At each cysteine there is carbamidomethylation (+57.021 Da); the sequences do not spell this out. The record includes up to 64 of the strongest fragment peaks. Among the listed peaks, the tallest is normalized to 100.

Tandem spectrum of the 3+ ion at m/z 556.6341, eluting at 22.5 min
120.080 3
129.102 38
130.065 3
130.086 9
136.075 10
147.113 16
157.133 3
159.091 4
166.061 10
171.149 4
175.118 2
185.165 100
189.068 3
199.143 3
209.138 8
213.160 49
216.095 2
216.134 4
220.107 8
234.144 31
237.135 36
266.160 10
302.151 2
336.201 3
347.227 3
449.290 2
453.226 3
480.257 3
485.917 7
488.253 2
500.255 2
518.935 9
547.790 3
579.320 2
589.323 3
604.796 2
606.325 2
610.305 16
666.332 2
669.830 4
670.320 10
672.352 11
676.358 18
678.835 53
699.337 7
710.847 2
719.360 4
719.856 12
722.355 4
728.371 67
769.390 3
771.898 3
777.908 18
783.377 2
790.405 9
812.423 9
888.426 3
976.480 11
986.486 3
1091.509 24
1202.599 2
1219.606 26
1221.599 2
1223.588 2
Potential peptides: {"IVVHKDWNSNQISK": "very strong"}
Formula: C74H118N22O22
Theoretical neutral mass: 1666.8791 Da
Matched intensity: 84%
From protein: Chymotrypsin-like elastase family member 2A (CELA2A, P08217)
Location: 105-118
Organism: Homo sapiens
Measured neutral mass: 1666.880 Da
Order taken from the database: N10-Q11
What each peak is: 129.102 y1-H2O; 130.086 y1-NH3; 147.113 y1; 159.091 imm W; 171.149 internal-VV-CO; 185.165 a2; 199.143 internal-VV; 209.138 internal-VH-CO; 213.160 b2; 216.134 y2-H2O; 234.144 y2; 237.135 internal-VH; 266.160 internal-HK; 336.201 internal-VVH; 347.227 y3; 449.290 b4; 480.257 internal-VHKD; 485.917 y12+++; 488.253 b8-NH3++; 518.935 y13+++; 589.323 y5; 610.305 y10++; 669.830 y11-H2O++; 670.320 y11-NH3++; 676.358 y6; 678.835 y11++; 719.360 y12-H2O++; 719.856 y12-NH3++; 728.371 y12++; 769.390 y13-NH3++; 777.908 y13++; 790.405 y7; 976.480 y8; 1091.509 y9; 1219.606 y10

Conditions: For digestion, trypsin was used.